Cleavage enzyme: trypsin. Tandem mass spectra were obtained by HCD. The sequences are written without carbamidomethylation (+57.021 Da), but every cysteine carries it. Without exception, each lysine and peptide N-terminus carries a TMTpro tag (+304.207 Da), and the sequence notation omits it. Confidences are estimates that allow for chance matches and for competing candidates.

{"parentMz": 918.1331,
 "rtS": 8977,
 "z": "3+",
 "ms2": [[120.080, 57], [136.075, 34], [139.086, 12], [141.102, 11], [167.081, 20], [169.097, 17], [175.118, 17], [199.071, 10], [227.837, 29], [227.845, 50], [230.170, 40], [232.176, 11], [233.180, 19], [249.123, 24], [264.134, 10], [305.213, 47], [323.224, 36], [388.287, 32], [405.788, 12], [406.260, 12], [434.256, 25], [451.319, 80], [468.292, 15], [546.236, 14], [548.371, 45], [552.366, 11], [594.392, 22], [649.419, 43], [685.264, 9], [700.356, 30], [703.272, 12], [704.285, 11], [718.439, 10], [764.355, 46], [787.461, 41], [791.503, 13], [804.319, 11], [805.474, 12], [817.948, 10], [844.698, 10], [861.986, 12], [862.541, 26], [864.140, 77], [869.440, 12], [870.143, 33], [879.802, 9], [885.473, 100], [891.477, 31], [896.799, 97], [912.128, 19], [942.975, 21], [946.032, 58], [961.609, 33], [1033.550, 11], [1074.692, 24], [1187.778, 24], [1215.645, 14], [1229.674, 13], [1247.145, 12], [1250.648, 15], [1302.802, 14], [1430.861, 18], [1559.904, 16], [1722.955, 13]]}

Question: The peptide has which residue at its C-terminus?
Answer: Lysine (K).

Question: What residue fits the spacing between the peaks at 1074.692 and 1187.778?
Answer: The gap equals 113.086 and corresponds to leucine or isoleucine (L/I), which has a residue mass of 113.084.

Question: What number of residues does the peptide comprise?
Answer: 19 amino acid residues.

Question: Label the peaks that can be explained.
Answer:
- 451.319: y1
- 548.371: y2
- 791.503: y4
- 862.541: y5
- 961.609: y6
- 1074.692: y7
- 1187.778: y8
- 594.392: y8 2+
- 1302.802: y9
- 1430.861: y10
- 1559.904: y11
- 1722.955: y12
- 861.986: y12 2+
- 946.032: y14 2+
- 434.256: b1
- 764.355: b5-H3PO4
- 406.260: a1
- 885.473: precursor-H3PO4 3+
- 896.799: precursor-CH4SO 3+
- 912.128: precursor-H2O 3+
- 704.285: internal PAYEQD
- 136.075: immonium Y
- 305.213: whole tag

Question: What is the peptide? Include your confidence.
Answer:
1. EGM(ox)GS(ph)PAYEQDLIVASRPK (99%)

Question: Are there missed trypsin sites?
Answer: No.

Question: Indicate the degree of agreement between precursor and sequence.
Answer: Since the calculated m/z is 918.1339, the error works out to -0.9 ppm.